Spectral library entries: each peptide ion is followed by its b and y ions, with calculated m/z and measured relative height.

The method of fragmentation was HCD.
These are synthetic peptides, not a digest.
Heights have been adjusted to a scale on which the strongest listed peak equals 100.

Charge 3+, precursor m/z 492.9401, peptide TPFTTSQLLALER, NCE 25
175.119 13 y1
301.187 14 y5^2+
304.162 10 y2
417.246 31 y3
488.283 100 y4
601.367 65 y5
714.451 12 y6
763.362 9 b7
876.446 10 b8

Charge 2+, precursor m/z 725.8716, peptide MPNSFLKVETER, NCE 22
175.119 22 y1
343.143 8 b3
405.209 18 y3
534.252 15 y4
577.244 22 b5
611.825 48 y10^2+
633.320 24 y5
660.351 100 y11^2+
690.328 27 b6
761.415 34 y6
818.423 14 b7
874.499 27 y7
917.491 9 b8
1021.568 19 y8
1046.534 10 b9
1108.600 14 y9
1222.643 19 y10
1276.624 9 b11

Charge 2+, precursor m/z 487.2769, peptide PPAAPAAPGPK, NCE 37
147.113 40 y1
195.113 16 b2
244.166 69 y2
266.150 19 b3
301.187 13 y3
319.187 15 y7^2+
337.187 28 b4
398.240 100 y4
438.751 17 y10^2+
469.277 13 y5
505.277 10 b6
540.314 8 y6
576.314 9 b7
637.367 72 y7
708.404 31 y8
730.388 5 b9
779.441 33 y9
876.494 31 y10

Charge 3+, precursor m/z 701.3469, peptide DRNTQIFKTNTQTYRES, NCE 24
272.135 6 b2
308.146 13 b5^2+
364.688 10 b6^2+
391.194 13 y3
442.709 4 y7^2+
487.226 4 b4
502.270 9 b8^2+
550.254 17 y9^2+
552.793 62 b9^2+
554.257 22 y4
609.815 33 b10^2+
614.302 36 y10^2+
615.284 44 b5
655.305 50 y5
660.339 23 b11^2+
687.836 30 y11^2+
724.368 14 b12^2+
728.369 100 b6
744.378 7 y12^2+
774.892 10 b13^2+
783.363 43 y6
875.437 91 b7
884.411 49 y7
915.953 7 y15^2+
998.454 47 y8
1003.532 27 b8
1099.501 72 y9
1227.596 14 y10
1374.665 6 y11